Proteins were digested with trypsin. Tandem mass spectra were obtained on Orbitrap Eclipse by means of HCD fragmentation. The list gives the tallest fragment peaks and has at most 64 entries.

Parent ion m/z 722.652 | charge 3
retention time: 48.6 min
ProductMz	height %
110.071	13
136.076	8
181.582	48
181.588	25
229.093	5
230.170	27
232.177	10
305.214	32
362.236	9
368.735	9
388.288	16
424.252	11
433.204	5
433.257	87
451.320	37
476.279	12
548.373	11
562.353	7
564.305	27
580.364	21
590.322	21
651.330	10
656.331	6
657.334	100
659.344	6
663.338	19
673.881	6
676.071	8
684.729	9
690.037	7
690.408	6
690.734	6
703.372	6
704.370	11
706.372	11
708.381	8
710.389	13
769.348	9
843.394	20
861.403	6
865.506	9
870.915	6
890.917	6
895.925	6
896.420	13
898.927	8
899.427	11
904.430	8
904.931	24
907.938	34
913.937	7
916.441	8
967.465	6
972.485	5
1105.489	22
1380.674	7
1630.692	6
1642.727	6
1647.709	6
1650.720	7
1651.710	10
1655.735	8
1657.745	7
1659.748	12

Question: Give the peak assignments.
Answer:
* 451.32 = y1
* 580.36 = y2
* 368.74 = y3 2+
* 865.51 = y4
* 433.26 = y4 2+
* 564.31 = y6 2+
* 362.24 = b1
* 476.28 = b2
* 590.32 = b3
* 562.35 = y2-H2O
* 424.25 = y4-H2O 2+
* 656.33 = y8-H3PO4 2+
* 659.34 = b4-H3PO4
* 305.21 = intact tag

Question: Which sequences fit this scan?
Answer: (tmtpro)-GNNS(ph)S(ph)DFDEREK(tmtpro) - 0.99

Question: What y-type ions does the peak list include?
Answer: y1, y2, y3, y4 and y6.

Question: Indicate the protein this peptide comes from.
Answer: Proteasome activator 28 subunit beta, putative (PF3D7_0907700, Q8I374), residues 89 to 100.

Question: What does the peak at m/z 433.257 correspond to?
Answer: Assignment for m/z 433.257: y4 2+, i.e. the last 4 residues (EREK), charge 2+.